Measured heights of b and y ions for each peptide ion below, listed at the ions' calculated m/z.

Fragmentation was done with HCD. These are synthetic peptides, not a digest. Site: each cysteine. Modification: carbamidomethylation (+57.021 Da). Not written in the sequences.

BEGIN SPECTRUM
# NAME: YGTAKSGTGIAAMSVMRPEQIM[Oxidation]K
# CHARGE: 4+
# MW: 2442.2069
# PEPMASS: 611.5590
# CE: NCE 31
[147.1128,351] = y1
[221.0921,207] = b2
[294.1482,283] = y2
[322.1397,72] = b3
[393.1768,27] = b4
[407.2323,78] = y3
[412.2009,67] = b9²⁺
[455.8944,33] = y11³⁺
[459.2473,24] = y7²⁺
[468.7429,77] = b10²⁺
[504.2614,94] = b11²⁺
[521.2719,54] = b5
[524.7675,153] = y8²⁺
[535.2908,66] = y4
[574.3018,255] = y9²⁺
[605.3002,109] = b13²⁺
[608.3038,42] = b6
[617.8177,999] = y10²⁺
[665.3253,37] = b7
[683.3380,738] = y11²⁺
[684.3530,422] = y19³⁺
[708.0321,43] = y20³⁺
[718.8566,857] = y12²⁺
[741.7147,63] = y21³⁺
[754.3751,958] = y13²⁺
[760.7218,186] = y22³⁺
[761.3862,269] = y6
[766.3730,60] = b8
[766.3744,60] = b22³⁺
[810.9172,52] = y14²⁺
[823.3945,746] = b9
[839.4279,86] = y15²⁺
[917.4873,45] = y7
[918.4625,122] = y17²⁺
[936.4785,231] = b10
[961.9785,90] = y18²⁺
[1007.5156,83] = b11
[1048.5278,53] = y8
[1075.5403,33] = b21²⁺
[1078.5527,53] = b12
[1234.6283,43] = y10
END SPECTRUM

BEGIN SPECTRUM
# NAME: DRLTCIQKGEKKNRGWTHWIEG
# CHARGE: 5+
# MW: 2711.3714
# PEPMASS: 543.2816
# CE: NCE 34
[205.0819,147] = y2
[243.6372,14] = b4²⁺
[272.1353,93] = b2
[318.1660,67] = y3
[323.6525,52] = b5²⁺
[380.1945,32] = b6²⁺
[385.2194,80] = b3
[486.2671,230] = b4
[504.6004,22] = y12³⁺
[508.2713,27] = b8²⁺
[524.6156,21] = b13³⁺
[536.7820,43] = b9²⁺
[601.3033,123] = b10²⁺
[609.3201,50] = y15³⁺
[646.2977,264] = b5
[657.6829,40] = b16³⁺
[665.3508,65] = b11²⁺
[689.7009,34] = y17³⁺
[691.3655,243] = b17³⁺
[729.3983,87] = b12²⁺
[737.0518,999] = b18³⁺
[756.3969,103] = y12²⁺
[759.3818,106] = b6
[799.0782,62] = b19³⁺
[887.4404,81] = b7
END SPECTRUM

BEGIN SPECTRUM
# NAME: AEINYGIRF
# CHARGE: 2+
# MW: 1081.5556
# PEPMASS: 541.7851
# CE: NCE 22
[166.0863,61] = y1
[201.0870,842] = b2
[314.1711,254] = b3
[322.1874,239] = y2
[385.2032,11] = y6²⁺
[428.2140,142] = b4
[435.2714,71] = y3
[441.7452,575] = y7²⁺
[459.2456,135] = b8²⁺
[492.2929,666] = y4
[506.2665,56] = y8²⁺
[591.2773,166] = b5
[648.2988,34] = b6
[655.3562,537] = y5
[761.3828,47] = b7
[769.3992,999] = y6
[882.4832,763] = y7
[917.4839,50] = b8
[1011.5258,20] = y8
END SPECTRUM

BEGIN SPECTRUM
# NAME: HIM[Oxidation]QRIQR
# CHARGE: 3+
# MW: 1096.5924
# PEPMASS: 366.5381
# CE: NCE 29
[175.1190,999] = y1
[251.1503,755] = b2
[303.1775,402] = y2
[350.7143,240] = y5²⁺
[416.2616,450] = y3
[424.2320,552] = y6²⁺
[480.7740,914] = y7²⁺
END SPECTRUM

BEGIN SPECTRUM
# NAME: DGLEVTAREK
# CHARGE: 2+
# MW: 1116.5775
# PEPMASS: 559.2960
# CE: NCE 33
[147.1128,50] = y1
[173.0557,86] = b2
[276.1554,16] = y2
[286.1397,406] = b3
[302.6743,14] = y5²⁺
[352.2085,29] = y6²⁺
[415.1823,254] = b4
[416.7298,132] = y7²⁺
[432.2565,64] = y3
[473.2718,102] = y8²⁺
[501.7826,136] = y9²⁺
[503.2936,216] = y4
[514.2507,24] = b5
[604.3413,999] = y5
[615.2985,9] = b6
[703.4097,947] = y6
[832.4523,848] = y7
[842.4366,31] = b8
[945.5364,32] = y8
[971.4792,25] = b9
[1002.5579,4] = y9
END SPECTRUM

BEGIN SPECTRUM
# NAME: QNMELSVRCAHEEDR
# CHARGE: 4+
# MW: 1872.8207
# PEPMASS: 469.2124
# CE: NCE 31
[175.1190,318] = y1
[243.1088,23] = b2
[290.1459,199] = y2
[343.1486,116] = y5²⁺
[391.1806,18] = y9³⁺
[419.1885,187] = y3
[420.1913,527] = y10³⁺
[457.8860,999] = y11³⁺
[458.6825,20] = y7²⁺
[500.9002,404] = y12³⁺
[536.7331,84] = y8²⁺
[544.5803,273] = y13³⁺
[548.2311,484] = y4
[586.2673,283] = y9²⁺
[629.7833,639] = y10²⁺
[685.2900,110] = y5
[686.3253,529] = y11²⁺
[750.8466,380] = y12²⁺
[756.3271,27] = y6
[816.3669,18] = y13²⁺
END SPECTRUM

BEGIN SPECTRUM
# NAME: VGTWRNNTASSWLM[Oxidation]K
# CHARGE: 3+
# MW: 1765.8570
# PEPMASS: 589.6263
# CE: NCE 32
[147.1128,255] = y1
[157.0972,204] = b2
[258.1448,69] = b3
[294.1482,395] = y2
[384.1915,46] = y6²⁺
[407.2323,269] = y3
[414.7092,38] = b7²⁺
[465.2330,67] = b8²⁺
[593.3116,174] = y4
[600.3253,44] = b5
[662.3273,99] = y11²⁺
[680.3436,241] = y5
[714.3682,103] = b6
[737.3653,999] = b13²⁺
[755.3670,207] = y12²⁺
[767.3756,628] = y6
[805.8908,185] = y13²⁺
[828.4111,130] = b7
[834.4016,656] = y14²⁺
[838.4128,317] = y7
[929.4588,47] = b8
[939.4604,61] = y8
[1000.4959,52] = b9
END SPECTRUM

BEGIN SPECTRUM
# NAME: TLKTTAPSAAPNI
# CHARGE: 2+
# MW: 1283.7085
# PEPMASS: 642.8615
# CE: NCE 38
[132.1019,23] = y1
[215.1390,49] = b2
[246.1448,333] = y2
[343.1976,999] = y3
[357.2133,23] = b7²⁺
[400.7292,20] = b8²⁺
[414.2347,53] = y4
[436.2478,16] = b9²⁺
[444.2816,50] = b4
[471.7664,4] = b10²⁺
[520.2928,3] = b11²⁺
[545.3293,24] = b5
[577.3142,3] = b12²⁺
[616.3665,144] = b6
[713.4192,7] = b7
[800.4512,23] = b8
[871.4883,45] = b9
[942.5255,69] = b10
[1070.5841,6] = y11
[1153.6212,5] = b12
END SPECTRUM

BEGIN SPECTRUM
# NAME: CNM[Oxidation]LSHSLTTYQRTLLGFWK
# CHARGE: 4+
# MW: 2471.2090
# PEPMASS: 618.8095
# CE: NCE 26
[147.1128,166] = y1
[275.0808,127] = b2
[333.1921,41] = y2
[380.1493,275] = b6²⁺
[422.1162,49] = b3
[423.6653,252] = b7²⁺
[480.2073,43] = b8²⁺
[505.2769,68] = y12³⁺
[537.2820,122] = y4
[608.2906,44] = b15³⁺
[617.6686,122] = y15³⁺
[646.6793,251] = y16³⁺
[650.3661,48] = y5
[656.3641,167] = y10²⁺
[684.3740,255] = y17³⁺
[706.8879,202] = y11²⁺
[733.3857,520] = y18³⁺
[757.4117,999] = y12²⁺
[771.4000,277] = y19³⁺
[813.9537,366] = y13²⁺
[857.4698,469] = y14²⁺
[996.9851,124] = b17²⁺
END SPECTRUM

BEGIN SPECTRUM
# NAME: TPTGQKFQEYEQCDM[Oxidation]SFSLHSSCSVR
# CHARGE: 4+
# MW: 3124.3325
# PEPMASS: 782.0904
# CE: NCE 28
[175.1190,264] = y1
[199.1077,521] = b2
[261.1287,115] = y4²⁺
[300.1554,154] = b3
[307.1689,103] = b6²⁺
[416.6902,360] = y7²⁺
[509.2536,188] = b9²⁺
[516.7482,141] = y9²⁺
[563.5657,226] = y14³⁺
[590.2824,223] = y10²⁺
[590.7853,406] = b10²⁺
[606.2519,181] = y15³⁺
[608.2820,205] = y5
[633.7984,309] = y11²⁺
[655.3066,277] = b11²⁺
[695.3141,774] = y6
[707.3161,437] = y12²⁺
[719.3359,410] = b12²⁺
[764.8296,630] = y13²⁺
[832.3730,651] = y7
[844.8449,999] = y14²⁺
[908.8742,647] = y15²⁺
[942.7354,179] = y23³⁺
[973.3955,443] = y16²⁺
[973.8984,450] = b16²⁺
[976.4180,701] = y24³⁺
[1017.5000,273] = b9
[1054.9271,188] = y17²⁺
[1266.5896,161] = y11
END SPECTRUM

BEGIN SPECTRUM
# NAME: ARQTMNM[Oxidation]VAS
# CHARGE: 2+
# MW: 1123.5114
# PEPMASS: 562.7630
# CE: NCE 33
[106.0499,57] = y1
[177.0870,109] = y2
[351.6712,201] = b6²⁺
[425.1889,999] = b7²⁺
[457.2518,41] = b4
[474.7231,67] = b8²⁺
[588.2922,138] = b5
[702.3351,326] = b6
[849.3705,638] = b7
[948.4390,247] = b8
END SPECTRUM

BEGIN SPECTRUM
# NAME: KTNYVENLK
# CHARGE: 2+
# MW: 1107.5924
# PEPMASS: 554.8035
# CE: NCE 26
[147.1128,269] = y1
[230.1499,128] = b2
[260.1969,88] = y2
[303.6659,5] = b5²⁺
[344.1928,32] = b3
[368.1872,7] = b6²⁺
[374.2398,155] = y3
[425.2087,19] = b7²⁺
[481.7507,13] = b8²⁺
[490.7560,18] = y8²⁺
[503.2824,168] = y4
[507.2562,50] = b4
[602.3508,230] = y5
[606.3246,86] = b5
[735.3672,107] = b6
[765.4141,201] = y6
[849.4101,163] = b7
[879.4570,589] = y7
[962.4942,288] = b8
[980.5048,999] = y8
END SPECTRUM

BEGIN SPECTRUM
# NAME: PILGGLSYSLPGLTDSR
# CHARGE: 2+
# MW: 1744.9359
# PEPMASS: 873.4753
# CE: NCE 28
[175.1190,114] = y1
[211.1441,647] = b2
[262.1510,297] = y2
[324.2282,170] = b3
[381.2496,158] = b4
[438.2711,143] = b5
[551.3552,194] = b6
[745.3839,999] = y7
[768.4069,148] = y15²⁺
[801.4505,260] = b8
[945.5000,391] = y9
[1001.5666,184] = b10
[1108.5634,371] = y10
[1195.5953,585] = y11
[1365.7009,176] = y13
[1422.7223,355] = y14
[1535.8064,291] = y15
END SPECTRUM